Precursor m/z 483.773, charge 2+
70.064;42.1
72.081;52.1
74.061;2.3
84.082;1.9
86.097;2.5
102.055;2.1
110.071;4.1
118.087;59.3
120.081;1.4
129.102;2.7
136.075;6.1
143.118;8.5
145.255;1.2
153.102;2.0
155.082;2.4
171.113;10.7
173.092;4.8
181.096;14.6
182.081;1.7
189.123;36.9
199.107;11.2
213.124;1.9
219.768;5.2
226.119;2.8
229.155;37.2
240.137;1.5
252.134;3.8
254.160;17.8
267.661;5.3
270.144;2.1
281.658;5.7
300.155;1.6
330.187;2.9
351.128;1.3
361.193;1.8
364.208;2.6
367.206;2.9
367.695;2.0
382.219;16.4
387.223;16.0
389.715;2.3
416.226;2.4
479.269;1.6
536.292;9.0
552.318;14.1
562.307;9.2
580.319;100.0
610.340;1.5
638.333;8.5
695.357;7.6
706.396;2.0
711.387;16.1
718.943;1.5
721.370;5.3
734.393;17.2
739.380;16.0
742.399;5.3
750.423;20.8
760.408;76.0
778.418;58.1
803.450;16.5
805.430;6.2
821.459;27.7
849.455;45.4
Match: RPQPTPTAV, probability 99%
Mods: none
Formula: C42H71N13O13
Bonds covered: 6 of 8
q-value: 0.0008
Protein: BTB/POZ domain-containing protein KCTD15 (KCTD15, Q96SI1)
Position in protein: 267-275
Observed mass: 965.531 Da
Order not fixed by the main ion series: R1-P2, P6-T7
Peak annotations: 580.32 (b5), 760.41 (b7-H2O), 118.09 (y1), 778.42 (b7), 72.08 (immonium V), 849.46 (b8), 70.06 (immonium P), 189.12 (y2), 821.46 (a8), 750.42 (a7), 254.16 (b2), 382.22 (b3), 387.22 (y4), 181.10 (int(PT-H2O)), 199.11 (int(PT)), 171.11 (y2-H2O), 562.31 (b5-H2O), 281.66 (b5-H2O(2+)), 173.09 (int(TA)), 252.13 (int(PTA-H2O)), 330.19 (b6-H2O(2+)), 226.12 (int(PQ)), 364.21 (b3-H2O), 155.08 (int(TA-H2O)), 416.23 (b8-H2O(2+)), 389.72 (b7(2+)), 74.06 (immonium T), 270.14 (int(PTA)), 300.16 (int(TPT)), 479.27 (b4), 240.14 (b4(2+))

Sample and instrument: Species of origin: Homo sapiens. The sample: extract: MHC class I immunoprecipitated peptides. Protease: none. These spectra were measured on orbitrap.